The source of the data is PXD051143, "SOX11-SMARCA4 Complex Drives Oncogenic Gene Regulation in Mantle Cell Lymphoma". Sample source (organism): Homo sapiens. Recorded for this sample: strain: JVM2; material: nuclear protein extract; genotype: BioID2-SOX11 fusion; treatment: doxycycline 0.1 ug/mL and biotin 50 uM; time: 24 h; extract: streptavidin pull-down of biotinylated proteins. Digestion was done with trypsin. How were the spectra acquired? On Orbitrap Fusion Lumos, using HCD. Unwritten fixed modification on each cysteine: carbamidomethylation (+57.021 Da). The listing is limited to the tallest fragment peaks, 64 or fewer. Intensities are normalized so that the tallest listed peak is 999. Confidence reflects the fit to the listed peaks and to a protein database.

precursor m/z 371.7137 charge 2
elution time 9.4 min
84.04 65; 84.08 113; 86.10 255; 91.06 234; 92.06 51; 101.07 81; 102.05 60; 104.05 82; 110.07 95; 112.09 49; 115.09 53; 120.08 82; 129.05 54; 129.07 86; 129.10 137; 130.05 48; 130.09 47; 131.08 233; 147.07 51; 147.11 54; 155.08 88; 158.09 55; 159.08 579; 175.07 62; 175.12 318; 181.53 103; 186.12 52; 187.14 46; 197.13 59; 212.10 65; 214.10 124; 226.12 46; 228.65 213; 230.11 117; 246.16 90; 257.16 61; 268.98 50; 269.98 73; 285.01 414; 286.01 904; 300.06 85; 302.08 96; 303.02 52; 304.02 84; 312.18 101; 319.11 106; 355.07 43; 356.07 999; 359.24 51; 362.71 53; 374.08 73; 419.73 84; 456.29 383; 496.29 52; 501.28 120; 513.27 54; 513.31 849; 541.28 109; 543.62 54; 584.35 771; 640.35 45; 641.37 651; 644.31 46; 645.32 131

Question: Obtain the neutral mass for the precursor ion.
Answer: 741.413 Da, where the mass equals 2 times (m/z − 1.00728).

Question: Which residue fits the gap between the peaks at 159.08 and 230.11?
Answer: The gap equals 71.03 and corresponds to alanine (A), which has a residue mass of 71.04.

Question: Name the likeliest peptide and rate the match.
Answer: TGAGPLAR (confidence 99%)

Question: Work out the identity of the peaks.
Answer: 86.10 is L/I immonium; 101.07 is internal GA-CO; 112.09 is R-NH3 immonium; 129.07 is internal GA; 131.08 is a2; 155.08 is internal GP; 158.09 is y1-NH3; 159.08 is b2; 175.12 is y1; 212.10 is b3-H2O; 226.12 is internal AGP; 228.65 is y4++; 230.11 is b3; 246.16 is y2; 257.16 is y5++; 359.24 is y3; 362.71 is parent-H2O++; 456.29 is y4; 496.29 is y5-NH3; 513.31 is y5; 584.35 is y6; 641.37 is y7

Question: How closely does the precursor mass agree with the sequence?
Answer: Taking 371.7139 as the calculated m/z, the error equals -0.7 ppm.